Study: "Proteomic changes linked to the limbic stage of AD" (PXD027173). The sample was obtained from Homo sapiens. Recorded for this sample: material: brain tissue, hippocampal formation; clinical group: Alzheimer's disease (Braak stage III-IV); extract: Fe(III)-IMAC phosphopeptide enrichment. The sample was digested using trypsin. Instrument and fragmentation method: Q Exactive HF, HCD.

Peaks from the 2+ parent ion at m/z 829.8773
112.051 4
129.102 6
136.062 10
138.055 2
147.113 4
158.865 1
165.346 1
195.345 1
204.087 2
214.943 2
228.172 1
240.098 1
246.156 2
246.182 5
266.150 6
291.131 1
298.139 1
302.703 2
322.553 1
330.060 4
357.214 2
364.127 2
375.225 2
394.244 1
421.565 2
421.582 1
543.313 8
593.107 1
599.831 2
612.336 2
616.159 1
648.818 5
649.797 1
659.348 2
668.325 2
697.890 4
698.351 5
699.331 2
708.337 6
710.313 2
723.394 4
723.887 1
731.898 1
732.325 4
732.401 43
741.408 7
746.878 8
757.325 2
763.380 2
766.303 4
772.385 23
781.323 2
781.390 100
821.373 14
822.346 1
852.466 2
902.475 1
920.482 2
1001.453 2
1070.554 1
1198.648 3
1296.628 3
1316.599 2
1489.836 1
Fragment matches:
| m/z | ion |
|---|---|
| 129.102 | y1-H2O |
| 147.113 | y1 |
| 228.172 | y2-H2O |
| 246.182 | y2 |
| 266.150 | b3-H3PO4 |
| 357.214 | y3-H2O |
| 364.127 | b3 |
| 375.225 | y3 |
| 394.244 | b4-H3PO4 |
| 543.313 | y5 |
| 612.336 | y6-H3PO4 |
| 710.313 | y6 |
Sequence: S[Phospho]PVKEEAKS[Phospho]PAEVK, probability 0.90
PTMs: phosphorylation on S1 and phosphorylation on S9 | Elemental formula: C65H113N17O29P2 | Calculated monoisotopic mass: 1657.7365 Da | Precursor error: +2.1 ppm | Bonds covered: 6 of 13 | Protein match: Neurofilament heavy polypeptide (NEFH, P12036) | Protein positions: 620-633 | Neutral mass: 1657.740 Da | Residues whose order the peaks leave open: S1-V3, K4-K8, P10-A11